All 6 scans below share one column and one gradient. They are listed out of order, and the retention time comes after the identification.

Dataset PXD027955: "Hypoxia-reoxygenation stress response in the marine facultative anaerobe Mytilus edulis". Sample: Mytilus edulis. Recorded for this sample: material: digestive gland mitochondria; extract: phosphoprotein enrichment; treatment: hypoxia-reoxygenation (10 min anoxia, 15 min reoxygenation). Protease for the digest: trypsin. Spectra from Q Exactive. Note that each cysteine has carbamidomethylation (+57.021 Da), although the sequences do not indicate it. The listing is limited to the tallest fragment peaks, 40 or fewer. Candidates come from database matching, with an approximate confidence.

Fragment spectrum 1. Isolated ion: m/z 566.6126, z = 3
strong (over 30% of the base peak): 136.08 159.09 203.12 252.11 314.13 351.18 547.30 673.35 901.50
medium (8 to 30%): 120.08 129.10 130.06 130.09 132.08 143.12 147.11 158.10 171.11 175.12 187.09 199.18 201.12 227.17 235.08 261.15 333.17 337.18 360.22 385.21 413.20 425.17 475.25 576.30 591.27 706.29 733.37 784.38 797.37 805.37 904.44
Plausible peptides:
1. NHVPVWYEPTDVNK | near certain, 99%
Annotation: 129.10 y1-H2O; 130.09 y1-NH3; 136.08 immonium Y; 147.11 y1; 159.09 immonium W; 235.08 b2-NH3; 252.11 b2; 261.15 y2; 314.13 internal-PTD; 333.17 b3-H2O; 337.18 y6²⁺; 351.18 b3; 360.22 y3; 413.20 internal-PTDV; 475.25 y4; 547.30 b5; 576.30 y5; 673.35 y6; 733.37 b6; 784.38 y7-H2O
RT (min): 70.4

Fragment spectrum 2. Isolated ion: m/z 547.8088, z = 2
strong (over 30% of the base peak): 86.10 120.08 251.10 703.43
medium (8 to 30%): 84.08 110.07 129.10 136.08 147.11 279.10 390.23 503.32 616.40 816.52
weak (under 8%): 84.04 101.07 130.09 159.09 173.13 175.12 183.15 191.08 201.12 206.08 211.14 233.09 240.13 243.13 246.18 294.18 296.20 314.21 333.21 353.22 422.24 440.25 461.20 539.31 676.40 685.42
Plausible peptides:
1. DYISLLGSVK | near certain, 99%
Annotation: 84.08 immonium K-NH3; 86.10 immonium L/I; 129.10 y1-H2O; 130.09 y1-NH3; 136.08 immonium Y; 147.11 y1; 173.13 internal-IS-CO; 201.12 internal-IS; 246.18 y2; 251.10 a2; 279.10 b2; 296.20 internal-ISL-H2O; 314.21 internal-ISL; 333.21 y3; 390.23 y4; 461.20 b4-H2O; 503.32 y5; 616.40 y6; 685.42 y7-H2O; 703.43 y7; 816.52 y8
RT (min): 110.3

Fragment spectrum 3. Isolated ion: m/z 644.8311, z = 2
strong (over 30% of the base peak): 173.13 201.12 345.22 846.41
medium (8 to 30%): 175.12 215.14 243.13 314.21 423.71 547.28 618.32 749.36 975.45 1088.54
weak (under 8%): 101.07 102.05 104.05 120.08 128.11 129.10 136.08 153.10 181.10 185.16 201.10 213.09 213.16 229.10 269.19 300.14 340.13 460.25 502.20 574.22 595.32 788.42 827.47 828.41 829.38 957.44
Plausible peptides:
1. TVIEPMASDGLR | near certain, 99%
Annotation: 102.05 immonium E; 104.05 immonium M; 173.13 a2; 175.12 y1; 185.16 internal-VI-CO; 201.10 internal-PM-CO; 201.12 b2; 213.16 internal-VI; 215.14 internal-IE-CO; 229.10 internal-PM; 243.13 internal-IE; 300.14 internal-PMA; 314.21 b3; 345.22 y3; 423.71 y8²⁺; 460.25 y4; 502.20 internal-PMASD; 547.28 y5; 618.32 y6; 749.36 y7; 846.41 y8; 957.44 y9-H2O; 975.45 y9; 1088.54 y10
RT (min): 70.7

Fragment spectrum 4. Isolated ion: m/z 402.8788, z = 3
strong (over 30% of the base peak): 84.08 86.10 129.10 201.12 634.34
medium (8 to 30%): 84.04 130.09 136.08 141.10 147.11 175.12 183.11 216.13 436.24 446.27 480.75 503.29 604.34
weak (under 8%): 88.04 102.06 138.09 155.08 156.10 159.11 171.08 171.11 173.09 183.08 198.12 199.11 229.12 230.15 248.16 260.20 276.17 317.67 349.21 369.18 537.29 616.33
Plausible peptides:
1. DLESKPTSTTK | near certain, 99%
Annotation: 84.04 immonium E-H2O; 84.08 immonium K-NH3; 86.10 immonium L/I; 88.04 a1; 102.06 immonium E; 129.10 y1-H2O; 130.09 y1-NH3; 147.11 y1; 171.11 internal-PT-CO; 198.12 internal-SK-H2O; 199.11 internal-PT; 201.12 a2; 216.13 internal-SK; 229.12 b2; 230.15 y2-H2O; 248.16 y2; 317.67 y6²⁺; 349.21 y3; 436.24 y4; 480.75 y9-H2O²⁺; 537.29 y5; 616.33 y6-H2O; 634.34 y6
RT (min): 15.0

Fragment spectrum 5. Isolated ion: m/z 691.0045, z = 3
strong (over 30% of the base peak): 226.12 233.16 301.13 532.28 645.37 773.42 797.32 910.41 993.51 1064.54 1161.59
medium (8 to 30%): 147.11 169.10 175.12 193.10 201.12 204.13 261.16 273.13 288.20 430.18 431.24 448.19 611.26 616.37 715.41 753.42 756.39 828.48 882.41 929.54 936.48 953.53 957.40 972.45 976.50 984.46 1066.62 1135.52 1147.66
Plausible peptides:
1. HYFYADLPAGYQITQQR | near certain, 99%
Annotation: 169.10 internal-PA; 175.12 y1; 226.12 internal-PAG; 273.13 a2; 301.13 b2; 430.18 b3-H2O; 431.24 y3; 448.19 b3; 532.28 y4; 611.26 b4; 645.37 y5; 756.39 y6-NH3; 773.42 y6; 797.32 b6; 882.41 a7; 910.41 b7; 936.48 y7; 993.51 y8; 1064.54 y9; 1135.52 b10; 1161.59 y10
RT (min): 92.1

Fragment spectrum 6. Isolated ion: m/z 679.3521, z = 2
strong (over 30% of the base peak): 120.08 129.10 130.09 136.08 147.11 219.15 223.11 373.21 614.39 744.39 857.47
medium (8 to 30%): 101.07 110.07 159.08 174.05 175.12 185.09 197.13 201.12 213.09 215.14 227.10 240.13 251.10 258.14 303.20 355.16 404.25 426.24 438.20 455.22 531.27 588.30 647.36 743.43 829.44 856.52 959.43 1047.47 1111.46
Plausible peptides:
1. (pyro)-QKDM(ox)LEPITGVK | near certain, 99%
Annotation: 101.07 immonium Q; 129.10 y1-H2O; 130.09 y1-NH3; 147.11 y1; 223.11 b2-NH3; 240.13 b2; 258.14 internal-TGV; 303.20 y3; 355.16 b3; 404.25 y4; 438.20 b4-CH4SO; 614.39 y6; 647.36 precursor-CH4SO²⁺; 743.43 y7; 856.52 y8
RT (min): 66.7